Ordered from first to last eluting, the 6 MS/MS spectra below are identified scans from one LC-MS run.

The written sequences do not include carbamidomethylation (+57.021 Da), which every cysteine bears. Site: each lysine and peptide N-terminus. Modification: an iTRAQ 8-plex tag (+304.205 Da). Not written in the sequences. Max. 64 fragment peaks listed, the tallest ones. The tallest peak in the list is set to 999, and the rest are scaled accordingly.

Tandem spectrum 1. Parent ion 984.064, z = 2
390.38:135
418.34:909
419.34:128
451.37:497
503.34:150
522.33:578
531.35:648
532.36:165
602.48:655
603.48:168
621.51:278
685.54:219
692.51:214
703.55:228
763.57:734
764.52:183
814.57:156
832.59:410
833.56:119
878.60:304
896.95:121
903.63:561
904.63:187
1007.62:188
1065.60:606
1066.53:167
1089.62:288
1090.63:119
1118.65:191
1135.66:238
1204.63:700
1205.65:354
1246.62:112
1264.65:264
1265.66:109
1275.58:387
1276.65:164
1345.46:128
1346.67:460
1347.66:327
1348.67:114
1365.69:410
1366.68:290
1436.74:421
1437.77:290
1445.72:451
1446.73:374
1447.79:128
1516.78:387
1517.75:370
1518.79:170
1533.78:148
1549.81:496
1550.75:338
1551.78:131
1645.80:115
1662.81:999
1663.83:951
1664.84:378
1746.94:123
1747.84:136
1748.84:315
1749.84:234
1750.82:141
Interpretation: LLATEQEDAAVAK
Chance of being right: 0.99
Theoretical neutral mass: 1966.1196 Da
Backbone bonds with an ion: 12 of 12
Order taken from the database: none
Ions assigned:
a1+ 390.38
b1+ 418.34
b1+ isotope 419.34
y1+ 451.37
a2+ 503.34
y2+ 522.33
b2+ 531.35
b2+ isotope 532.36
b3+ 602.48
b3+ isotope 603.48
y3+ 621.51
b4-H2O+ 685.54
y4+ 692.51
b4+ 703.55
y5+ 763.57
y5+ isotope 764.52
b5-H2O+ 814.57
b5+ 832.59
b5+ isotope 833.56
y6+ 878.60
y7+ 1007.62
b7+ 1089.62
b7+ isotope 1090.63
y8-NH3+ 1118.65
y8+ 1135.66
b8+ 1204.63
b8+ isotope 1205.65
y9-H2O+ 1246.62
y9+ 1264.65
y9+ isotope 1265.66
b9+ 1275.58
b9+ isotope 1276.65
b10+ 1346.67
b10+ isotope 1347.66
y10+ 1365.69
y10+ isotope 1366.68
y11+ 1436.74
y11+ isotope 1437.77
b11+ 1445.72
b11+ isotope 1446.73
b12+ 1516.78
b12+ isotope 1517.75
y12+ 1549.81
y12+ isotope 1550.75

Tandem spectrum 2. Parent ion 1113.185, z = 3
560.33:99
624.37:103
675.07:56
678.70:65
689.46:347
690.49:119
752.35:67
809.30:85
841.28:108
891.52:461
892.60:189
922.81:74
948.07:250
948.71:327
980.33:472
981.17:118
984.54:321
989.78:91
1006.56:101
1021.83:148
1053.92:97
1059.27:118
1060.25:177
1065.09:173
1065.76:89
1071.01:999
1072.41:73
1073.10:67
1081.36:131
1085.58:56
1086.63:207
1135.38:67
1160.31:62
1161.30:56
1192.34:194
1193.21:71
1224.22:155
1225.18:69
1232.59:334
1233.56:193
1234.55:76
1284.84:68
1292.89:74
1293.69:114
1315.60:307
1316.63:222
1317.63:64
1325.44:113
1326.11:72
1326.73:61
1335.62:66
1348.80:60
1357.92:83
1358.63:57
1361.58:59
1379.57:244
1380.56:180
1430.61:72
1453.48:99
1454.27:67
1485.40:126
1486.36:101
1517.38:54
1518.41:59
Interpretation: GM[+15.9949]DIERVNIAFNYDM[+15.9949]PEDSDTYLHR
Chance of being right: 0.90
Theoretical neutral mass: 3336.5334 Da
Backbone bonds with an ion: 10 of 24
Order taken from the database: G1-D3, I4-I9, A10-N12, S19-D20, T21-R25
Ions assigned:
b3+ 624.37
b9++ 675.07
y5+ 689.46
y5+ isotope 690.49
b12++ 841.28
y7+ 891.52
y7+ isotope 892.60
b13++ 922.81
b14++ 980.33
y8+ 1006.56
b15++ 1053.92
y9+ 1135.38
b18++ 1224.22
y10+ 1232.59
y10+ isotope 1233.56
b20++ 1325.44
b9+ 1348.80
y22++ 1357.92
y11-H2O+ 1361.58
y11+ 1379.57
y11+ isotope 1380.56

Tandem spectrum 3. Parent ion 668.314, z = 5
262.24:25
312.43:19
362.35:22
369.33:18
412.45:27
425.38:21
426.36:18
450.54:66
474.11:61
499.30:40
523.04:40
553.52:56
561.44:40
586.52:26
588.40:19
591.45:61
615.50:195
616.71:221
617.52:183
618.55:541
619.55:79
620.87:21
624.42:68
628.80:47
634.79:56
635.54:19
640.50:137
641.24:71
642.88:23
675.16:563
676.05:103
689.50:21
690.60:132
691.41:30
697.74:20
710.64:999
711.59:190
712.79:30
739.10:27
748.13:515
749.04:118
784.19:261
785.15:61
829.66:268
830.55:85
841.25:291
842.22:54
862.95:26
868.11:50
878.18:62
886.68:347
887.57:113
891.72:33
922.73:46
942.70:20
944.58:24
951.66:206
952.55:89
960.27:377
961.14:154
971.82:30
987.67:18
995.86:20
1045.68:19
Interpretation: GM[+15.9949]DIERVNIAFNYDM[+15.9949]PEDSDTYLHR
Chance of being right: 0.99
Theoretical neutral mass: 3336.5334 Da
Backbone bonds with an ion: 13 of 24
Order taken from the database: M2-D3, I4-N8, P16-D20, L23-R25
Ions assigned:
b1+ 362.35
y3+ 425.38
y4+ 588.40
y10++ 616.71
b8++ 618.55
b3+ 624.42
y15+++ 640.50
b9++ 675.16
y5+ 689.50
y11++ 690.60
b10++ 710.64
y12++ 748.13
b11++ 784.19
y13++ 829.66
b12++ 841.25
y14++ 886.68
b13++ 922.73
y15++ 960.27

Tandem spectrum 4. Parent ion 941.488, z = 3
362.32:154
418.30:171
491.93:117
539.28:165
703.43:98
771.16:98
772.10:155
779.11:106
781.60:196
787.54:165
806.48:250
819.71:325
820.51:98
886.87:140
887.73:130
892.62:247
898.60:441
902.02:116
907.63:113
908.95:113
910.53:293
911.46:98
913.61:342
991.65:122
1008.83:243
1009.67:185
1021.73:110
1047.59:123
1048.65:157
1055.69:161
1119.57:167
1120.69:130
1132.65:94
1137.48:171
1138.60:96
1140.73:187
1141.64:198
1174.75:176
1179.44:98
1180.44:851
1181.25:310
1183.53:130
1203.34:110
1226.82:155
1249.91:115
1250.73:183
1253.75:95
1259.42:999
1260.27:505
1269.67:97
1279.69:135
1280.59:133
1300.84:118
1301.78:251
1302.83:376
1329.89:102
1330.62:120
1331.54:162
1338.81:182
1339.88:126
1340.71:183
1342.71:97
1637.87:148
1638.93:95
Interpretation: GLSEDTTEETLKESFEGSVR
Chance of being right: 0.99
Theoretical neutral mass: 2821.4443 Da
Backbone bonds with an ion: 10 of 19
Order taken from the database: S3-D5, T7-E8, T10-L11, S14-E16, G17-R20
Ions assigned:
b1+ 362.32
y4+ 418.30
y11++ 779.11
y7+ 781.60
b5+ 806.48
b6+ 907.63
y8+ 910.53
y8+ isotope 911.46
b13++ 1021.73
b8-H2O+ 1119.57
b8-H2O+ isotope 1120.69
b8+ 1137.48
y18++ 1174.75
b16++ 1203.34
y9+ 1342.71

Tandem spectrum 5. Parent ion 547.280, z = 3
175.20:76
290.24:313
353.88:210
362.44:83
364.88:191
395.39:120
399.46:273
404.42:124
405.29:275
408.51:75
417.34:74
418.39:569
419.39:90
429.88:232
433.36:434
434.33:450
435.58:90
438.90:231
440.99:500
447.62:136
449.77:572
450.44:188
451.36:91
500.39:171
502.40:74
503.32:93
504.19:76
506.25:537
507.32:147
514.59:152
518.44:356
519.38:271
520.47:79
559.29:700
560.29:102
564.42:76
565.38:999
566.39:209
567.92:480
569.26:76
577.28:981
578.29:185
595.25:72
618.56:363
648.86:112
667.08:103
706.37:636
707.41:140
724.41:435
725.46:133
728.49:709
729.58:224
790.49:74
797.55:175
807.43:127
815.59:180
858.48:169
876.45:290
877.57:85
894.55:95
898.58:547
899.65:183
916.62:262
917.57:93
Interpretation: LFYSTFATDDR
Chance of being right: 0.99
Theoretical neutral mass: 1638.8196 Da
Backbone bonds with an ion: 10 of 10
Order taken from the database: none
Ions assigned:
y1+ 175.20
y2+ 290.24
y7-H2O++ 404.42
y3+ 405.29
b4++ 408.51
b1+ 418.39
b1+ isotope 419.39
y4+ 506.25
y4+ isotope 507.32
b2+ 565.38
b2+ isotope 566.39
b7++ 567.92
y5+ 577.28
y5+ isotope 578.29
b8++ 618.56
b9-H2O++ 667.08
y6+ 724.41
y6+ isotope 725.46
b3+ 728.49
b3+ isotope 729.58
b4-H2O+ 797.55
y7-H2O+ 807.43
b4+ 815.59
b5+ 916.62
b5+ isotope 917.57

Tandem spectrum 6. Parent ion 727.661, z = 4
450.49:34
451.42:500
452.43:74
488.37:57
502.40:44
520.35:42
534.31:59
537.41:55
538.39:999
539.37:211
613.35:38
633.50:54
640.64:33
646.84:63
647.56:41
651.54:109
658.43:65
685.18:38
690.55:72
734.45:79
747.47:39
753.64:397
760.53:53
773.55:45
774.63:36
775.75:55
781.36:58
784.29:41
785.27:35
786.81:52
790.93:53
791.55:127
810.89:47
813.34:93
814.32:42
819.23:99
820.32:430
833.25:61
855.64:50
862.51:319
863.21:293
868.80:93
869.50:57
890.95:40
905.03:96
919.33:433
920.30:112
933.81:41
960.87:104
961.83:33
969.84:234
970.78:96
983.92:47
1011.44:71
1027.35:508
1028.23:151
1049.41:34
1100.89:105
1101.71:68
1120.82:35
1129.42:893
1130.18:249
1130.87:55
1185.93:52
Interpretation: LENVLLDSEGHIVLTDFGLSK
Chance of being right: 0.99
Theoretical neutral mass: 2906.6214 Da
Backbone bonds with an ion: 10 of 20
Order taken from the database: L1-V4, L5-I12
Ions assigned:
y1+ 451.42
y1+ isotope 452.43
y2+ 538.39
y2+ isotope 539.37
y3+ 651.54
b4+ 760.53
b12++ 813.34
b13++ 862.51
b14++ 919.33
b15-H2O++ 960.87
b15++ 969.84
b16++ 1027.35
b17++ 1100.89
b18++ 1129.42
b19++ 1185.93

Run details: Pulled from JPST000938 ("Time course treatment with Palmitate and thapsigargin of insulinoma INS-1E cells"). Sample organism: Rattus rattus. Sample conditions: material: INS-1E insulinoma cells; strain: INS-1E. The peptides result from digestion with trypsin. How were the spectra acquired? On LTQ Orbitrap Velos, using CID. MS2 resolution: low (0.5 m/z tolerance).